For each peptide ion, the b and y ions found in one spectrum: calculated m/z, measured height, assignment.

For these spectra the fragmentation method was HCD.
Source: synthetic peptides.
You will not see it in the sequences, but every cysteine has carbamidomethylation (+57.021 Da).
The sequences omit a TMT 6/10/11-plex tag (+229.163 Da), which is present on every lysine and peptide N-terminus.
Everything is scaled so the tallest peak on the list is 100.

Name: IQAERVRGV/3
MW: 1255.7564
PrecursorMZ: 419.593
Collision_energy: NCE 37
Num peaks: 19
118.086 11 y1
175.108 12 y2
215.642 2 y4(2+)
293.693 25 y5(2+)
331.209 34 y3
343.254 100 b1
358.214 3 y6(2+)
393.733 7 y7(2+)
414.250 34 b5(2+)
430.277 47 y4
457.762 27 y8(2+)
463.785 13 b6(2+)
471.313 69 b2
542.350 30 b3
570.346 11 b8(2+)
586.378 2 y5
671.393 13 b4
786.458 2 y7
914.517 2 y8

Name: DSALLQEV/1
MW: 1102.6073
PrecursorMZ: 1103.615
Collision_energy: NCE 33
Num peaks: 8
118.086 1 y1
345.197 18 b1
432.229 18 b2
503.266 64 b3
616.350 100 b4
729.434 65 b5
857.493 39 b6
986.536 26 b7

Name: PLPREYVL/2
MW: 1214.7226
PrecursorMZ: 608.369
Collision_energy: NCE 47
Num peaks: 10
132.102 7 y1
231.170 12 y2
327.223 5 b1
347.234 17 b4(2+)
411.755 8 b5(2+)
440.307 100 b2
493.287 3 b6(2+)
679.377 2 y5
776.430 19 y6
889.514 3 y7

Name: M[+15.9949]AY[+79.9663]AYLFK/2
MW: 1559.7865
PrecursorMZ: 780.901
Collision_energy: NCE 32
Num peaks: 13
376.276 100 y1
377.206 46 b1
448.243 13 b2
523.344 76 y2
636.428 49 y3
691.272 17 b3
799.492 32 y4
870.529 35 y5
925.373 19 b5
1038.457 21 b6
1113.558 28 y6
1184.595 61 y7
1185.525 24 b7